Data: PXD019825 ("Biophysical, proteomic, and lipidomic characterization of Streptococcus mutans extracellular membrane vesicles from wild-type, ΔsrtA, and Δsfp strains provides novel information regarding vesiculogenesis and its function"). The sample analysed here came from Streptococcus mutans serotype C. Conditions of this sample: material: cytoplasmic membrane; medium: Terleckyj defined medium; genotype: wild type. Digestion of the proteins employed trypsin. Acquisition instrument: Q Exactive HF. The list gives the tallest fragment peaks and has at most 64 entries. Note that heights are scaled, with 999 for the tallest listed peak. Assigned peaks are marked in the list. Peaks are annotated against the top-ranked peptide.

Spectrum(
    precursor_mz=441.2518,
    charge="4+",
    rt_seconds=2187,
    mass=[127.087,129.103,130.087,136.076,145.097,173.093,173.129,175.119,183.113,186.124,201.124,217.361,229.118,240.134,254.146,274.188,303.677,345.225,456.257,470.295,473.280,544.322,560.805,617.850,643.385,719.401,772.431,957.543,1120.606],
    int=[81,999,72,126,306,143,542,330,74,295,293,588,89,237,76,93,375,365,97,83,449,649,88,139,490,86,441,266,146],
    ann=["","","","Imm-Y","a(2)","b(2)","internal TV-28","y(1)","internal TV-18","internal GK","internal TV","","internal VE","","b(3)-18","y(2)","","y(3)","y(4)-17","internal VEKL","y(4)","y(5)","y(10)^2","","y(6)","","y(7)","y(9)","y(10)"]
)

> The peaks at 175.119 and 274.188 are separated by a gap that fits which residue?
With a residue mass of 99.068, valine (V) matches the gap of 99.069.

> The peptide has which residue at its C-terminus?
R = arginine.

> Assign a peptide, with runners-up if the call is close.
ATVEKLYGKEVAQAVR [99%]

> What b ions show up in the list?
b2.

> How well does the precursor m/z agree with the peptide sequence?
With a calculated m/z of 441.2519, the error comes to -0.2 ppm.

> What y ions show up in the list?
y1, y2, y3, y4, y5, y6, y7, y9 and y10.